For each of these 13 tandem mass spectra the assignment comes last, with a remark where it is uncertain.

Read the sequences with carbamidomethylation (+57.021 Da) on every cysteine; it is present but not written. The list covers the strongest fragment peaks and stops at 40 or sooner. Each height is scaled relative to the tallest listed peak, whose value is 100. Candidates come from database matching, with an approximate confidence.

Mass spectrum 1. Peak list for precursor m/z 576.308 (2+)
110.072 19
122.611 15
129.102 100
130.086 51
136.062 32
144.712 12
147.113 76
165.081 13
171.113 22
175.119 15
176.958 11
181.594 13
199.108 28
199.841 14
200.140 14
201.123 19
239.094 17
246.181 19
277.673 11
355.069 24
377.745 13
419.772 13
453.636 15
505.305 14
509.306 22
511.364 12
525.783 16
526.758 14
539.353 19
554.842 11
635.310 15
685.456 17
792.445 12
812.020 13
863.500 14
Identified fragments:
147.11  y1
246.18  y2
685.46  y6
525.78  y9(2+)
199.11  b2
129.10  y1-H2O
130.09  y1-NH3
377.75  y7-H3PO4(2+)
171.11  a2
539.35  PKTLV internal
First choice: TPTS(+79.97)PKTLVK
Confidence: 95%
Order not shown by the fragments: T3-S4, P5-L8

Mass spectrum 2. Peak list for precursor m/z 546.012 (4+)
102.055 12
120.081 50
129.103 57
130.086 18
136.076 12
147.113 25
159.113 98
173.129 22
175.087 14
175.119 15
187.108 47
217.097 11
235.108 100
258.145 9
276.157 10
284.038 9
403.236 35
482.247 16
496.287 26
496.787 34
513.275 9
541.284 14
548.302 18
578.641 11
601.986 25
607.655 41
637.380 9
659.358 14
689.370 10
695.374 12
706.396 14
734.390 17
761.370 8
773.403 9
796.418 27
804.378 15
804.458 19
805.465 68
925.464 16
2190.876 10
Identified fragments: -
First choice: unidentified

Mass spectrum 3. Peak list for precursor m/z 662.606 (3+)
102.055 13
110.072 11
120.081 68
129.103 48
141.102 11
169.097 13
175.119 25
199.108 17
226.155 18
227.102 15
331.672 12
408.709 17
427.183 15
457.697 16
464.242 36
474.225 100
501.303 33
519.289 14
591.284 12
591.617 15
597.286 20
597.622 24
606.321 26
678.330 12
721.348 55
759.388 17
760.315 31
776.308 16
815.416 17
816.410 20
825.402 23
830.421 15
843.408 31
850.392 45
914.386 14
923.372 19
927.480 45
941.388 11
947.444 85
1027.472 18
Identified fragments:
175.12  y1
519.29  y4
606.32  y5
721.35  y6
850.39  y7
947.44  y8
474.23  y8(2+)
825.40  y15-H3PO4(2+)
941.39  b9-H3PO4
199.11  PE-CO internal
227.10  PE internal
102.06  immonium E
120.08  immonium F
First choice: AS(+79.97)SRVS(+79.97)GSFPEDSSKER
Confidence: 35%
Could also be: AS(+79.97)S(+79.97)RVSGSFPEDSSKER, 30%; AS(+79.97)SRVSGS(+79.97)FPEDSSKER, 15%; ASS(+79.97)RVS(+79.97)GSFPEDSSKER, 10%

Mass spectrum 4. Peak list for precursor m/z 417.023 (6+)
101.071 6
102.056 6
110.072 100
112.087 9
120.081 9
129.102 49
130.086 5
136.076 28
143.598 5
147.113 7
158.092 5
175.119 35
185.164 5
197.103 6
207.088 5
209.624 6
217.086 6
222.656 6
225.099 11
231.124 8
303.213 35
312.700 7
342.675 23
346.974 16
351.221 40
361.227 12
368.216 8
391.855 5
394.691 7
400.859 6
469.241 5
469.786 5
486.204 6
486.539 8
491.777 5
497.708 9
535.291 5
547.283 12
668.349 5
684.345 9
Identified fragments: -
First choice: no reliable match

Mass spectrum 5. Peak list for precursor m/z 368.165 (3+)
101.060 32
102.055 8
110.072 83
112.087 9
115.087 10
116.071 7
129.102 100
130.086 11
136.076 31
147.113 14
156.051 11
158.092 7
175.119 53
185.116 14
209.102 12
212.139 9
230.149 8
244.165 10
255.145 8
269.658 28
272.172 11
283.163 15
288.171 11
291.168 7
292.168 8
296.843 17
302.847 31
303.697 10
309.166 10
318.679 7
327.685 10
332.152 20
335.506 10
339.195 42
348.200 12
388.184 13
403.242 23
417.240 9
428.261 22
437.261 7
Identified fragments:
175.12  y1
272.17  y2
185.12  y3(2+)
230.15  b2
158.09  y1-NH3
255.15  y2-NH3
388.18  y6-H3PO4(2+)
212.14  b2-H2O
335.51  parent-H3PO4(3+)
112.09  immonium R-NH3
First choice: TKS(+79.97)RT(+79.97)PPR
Confidence: 75%
Could also be: T(+79.97)KSRT(+79.97)PPR, 15%; T(+79.97)KS(+79.97)RTPPR, 10%

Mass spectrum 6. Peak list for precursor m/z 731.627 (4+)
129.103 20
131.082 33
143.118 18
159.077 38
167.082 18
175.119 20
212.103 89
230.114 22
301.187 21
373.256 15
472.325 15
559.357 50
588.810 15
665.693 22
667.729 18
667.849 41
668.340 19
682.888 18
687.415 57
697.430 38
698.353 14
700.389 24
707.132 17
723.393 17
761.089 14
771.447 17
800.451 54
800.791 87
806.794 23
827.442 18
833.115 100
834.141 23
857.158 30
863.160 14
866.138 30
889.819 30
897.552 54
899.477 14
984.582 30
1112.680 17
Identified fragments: -
First choice: unassigned

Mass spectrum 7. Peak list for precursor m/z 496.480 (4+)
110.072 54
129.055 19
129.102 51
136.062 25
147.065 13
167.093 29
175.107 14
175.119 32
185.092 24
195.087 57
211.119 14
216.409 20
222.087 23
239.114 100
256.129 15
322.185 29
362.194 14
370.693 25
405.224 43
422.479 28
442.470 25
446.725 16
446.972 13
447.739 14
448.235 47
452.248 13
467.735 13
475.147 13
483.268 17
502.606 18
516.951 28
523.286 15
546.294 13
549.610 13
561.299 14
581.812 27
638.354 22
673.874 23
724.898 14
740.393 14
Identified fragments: -
First choice: no peptide assigned

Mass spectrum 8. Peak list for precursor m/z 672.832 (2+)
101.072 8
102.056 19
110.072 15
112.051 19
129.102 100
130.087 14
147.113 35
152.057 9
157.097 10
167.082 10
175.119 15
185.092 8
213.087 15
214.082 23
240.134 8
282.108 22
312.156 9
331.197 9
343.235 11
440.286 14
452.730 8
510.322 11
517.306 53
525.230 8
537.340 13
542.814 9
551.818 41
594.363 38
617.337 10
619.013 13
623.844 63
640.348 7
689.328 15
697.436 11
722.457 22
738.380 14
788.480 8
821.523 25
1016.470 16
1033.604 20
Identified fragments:
147.11  y1
343.24  y3
440.29  y4
537.34  y5
594.36  y6
722.46  y7
821.52  y8
1033.60  y10
517.31  y10(2+)
129.10  y1-H2O
130.09  y1-NH3
551.82  y11-H3PO4(2+)
214.08  b3-H3PO4
525.23  b6-H3PO4
452.73  b10-H3PO4(2+)
623.84  parent-H3PO4(2+)
185.09  PD-CO internal
213.09  PD internal
312.16  PDV internal
First choice: SGS(+79.97)PDVKGPPPVK
Confidence: 95%
Order not shown by the fragments: S1-S3, P4-D5, P11-V12

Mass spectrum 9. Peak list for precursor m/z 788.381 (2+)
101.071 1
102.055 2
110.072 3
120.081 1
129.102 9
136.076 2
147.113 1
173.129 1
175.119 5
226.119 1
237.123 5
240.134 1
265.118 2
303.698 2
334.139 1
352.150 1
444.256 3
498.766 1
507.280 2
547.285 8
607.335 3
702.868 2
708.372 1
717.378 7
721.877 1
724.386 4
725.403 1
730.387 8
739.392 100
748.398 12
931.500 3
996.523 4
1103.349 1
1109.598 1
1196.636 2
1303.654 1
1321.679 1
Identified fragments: -
First choice: none found

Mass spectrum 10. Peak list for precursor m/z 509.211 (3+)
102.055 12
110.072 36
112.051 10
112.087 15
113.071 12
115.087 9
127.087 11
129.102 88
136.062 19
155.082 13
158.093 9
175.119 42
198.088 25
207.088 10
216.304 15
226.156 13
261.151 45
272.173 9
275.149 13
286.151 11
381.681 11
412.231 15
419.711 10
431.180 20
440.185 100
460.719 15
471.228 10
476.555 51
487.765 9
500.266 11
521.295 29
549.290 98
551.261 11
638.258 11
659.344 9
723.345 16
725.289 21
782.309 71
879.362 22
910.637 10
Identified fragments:
175.12  y1
638.26  y5
725.29  y6
782.31  y7
879.36  y8
440.19  y8(2+)
158.09  y1-NH3
286.15  y2-H2O
431.18  y8-H2O(2+)
412.23  b4-H3PO4
549.29  b5-H3PO4
275.15  b5-H3PO4(2+)
476.56  parent-H3PO4(3+)
127.09  PG-CO internal
155.08  PG internal
102.06  immonium E
110.07  immonium H
112.09  immonium R-NH3
First choice: RSVS(+79.97)HPGSCSSER
Confidence: 60%
Could also be: RS(+79.97)VSHPGSCSSER, 35%

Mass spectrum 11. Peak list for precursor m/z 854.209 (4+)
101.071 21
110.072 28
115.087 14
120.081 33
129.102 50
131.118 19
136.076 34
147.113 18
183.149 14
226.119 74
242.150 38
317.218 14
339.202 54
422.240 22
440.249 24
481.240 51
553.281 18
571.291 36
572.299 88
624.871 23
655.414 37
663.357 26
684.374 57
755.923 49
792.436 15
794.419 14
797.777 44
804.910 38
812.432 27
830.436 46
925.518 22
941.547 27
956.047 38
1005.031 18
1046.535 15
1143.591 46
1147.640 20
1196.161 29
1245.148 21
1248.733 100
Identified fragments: -
First choice: unassigned

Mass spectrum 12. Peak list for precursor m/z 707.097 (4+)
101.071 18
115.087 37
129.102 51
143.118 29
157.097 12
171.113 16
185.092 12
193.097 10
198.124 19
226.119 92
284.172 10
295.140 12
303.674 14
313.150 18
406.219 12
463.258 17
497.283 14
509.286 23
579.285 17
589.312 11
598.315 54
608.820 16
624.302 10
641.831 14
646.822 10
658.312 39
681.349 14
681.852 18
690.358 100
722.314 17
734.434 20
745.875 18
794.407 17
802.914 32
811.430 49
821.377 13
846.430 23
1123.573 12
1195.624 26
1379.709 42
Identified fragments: -
First choice: unidentified

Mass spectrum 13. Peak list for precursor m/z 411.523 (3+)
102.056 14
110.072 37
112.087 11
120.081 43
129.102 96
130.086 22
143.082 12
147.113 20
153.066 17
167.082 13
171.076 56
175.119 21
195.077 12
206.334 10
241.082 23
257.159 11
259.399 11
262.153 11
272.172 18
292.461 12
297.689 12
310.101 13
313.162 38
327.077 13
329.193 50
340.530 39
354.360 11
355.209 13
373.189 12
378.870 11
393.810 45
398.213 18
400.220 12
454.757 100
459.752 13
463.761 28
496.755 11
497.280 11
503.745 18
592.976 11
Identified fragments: -
First choice: unidentified

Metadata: This one is from Homo sapiens. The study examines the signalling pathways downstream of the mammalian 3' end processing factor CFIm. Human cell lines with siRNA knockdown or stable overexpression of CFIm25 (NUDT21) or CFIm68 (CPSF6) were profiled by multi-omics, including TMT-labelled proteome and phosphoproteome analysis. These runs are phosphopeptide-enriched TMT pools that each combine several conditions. What were the spectra measured on? Q Exactive HF.